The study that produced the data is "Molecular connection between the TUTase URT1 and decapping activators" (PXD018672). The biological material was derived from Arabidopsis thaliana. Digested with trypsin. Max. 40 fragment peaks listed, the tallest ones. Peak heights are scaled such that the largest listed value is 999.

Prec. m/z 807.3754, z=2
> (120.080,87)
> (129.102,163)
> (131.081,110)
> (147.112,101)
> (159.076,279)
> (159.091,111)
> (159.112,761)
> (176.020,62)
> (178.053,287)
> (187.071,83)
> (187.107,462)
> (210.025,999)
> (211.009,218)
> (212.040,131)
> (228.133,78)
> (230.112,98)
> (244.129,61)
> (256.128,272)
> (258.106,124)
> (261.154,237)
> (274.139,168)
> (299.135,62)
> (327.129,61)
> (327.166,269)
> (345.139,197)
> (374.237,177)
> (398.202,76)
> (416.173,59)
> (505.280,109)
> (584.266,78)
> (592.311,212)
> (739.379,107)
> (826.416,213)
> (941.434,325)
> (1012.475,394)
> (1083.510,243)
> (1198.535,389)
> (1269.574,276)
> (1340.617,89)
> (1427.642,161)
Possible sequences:
#1 SVSAADAADSFSMLNK (prob. 99%)
Modified residues: none | Calculated monoisotopic mass: 1612.7403 Da | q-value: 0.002 | Precursor neutral mass: 1612.736 Da | Peptide ends: one end was not made by the enzyme | Stretches of unproven order: S1-V2
Peaks accounted for: 159.112 (a2), 187.107 (b2), 1012.475 (y9), 1198.535 (y11), 941.434 (y8), 159.076 (int(SA)), 1269.574 (y12), 256.128 (b3-H2O), 327.166 (b4-H2O), 1083.510 (y10), 261.154 (y2), 826.416 (y7), 592.311 (y5), 345.139 (int(SAAD)), 374.237 (y3), 274.139 (b3), 129.102 (y1-H2O), 1427.642 (y14), 258.106 (int(AAD)), 131.081 (int(SA-CO)), 505.280 (y4), 739.379 (y6), 147.112 (y1), 230.112 (int(SAA)), 1340.617 (y13), 120.080 (imm. F), 187.071 (int(AD)), 228.133 (int(LN)), 584.266 (b7-H2O), 398.202 (b5-H2O), 244.129 (y2-NH3)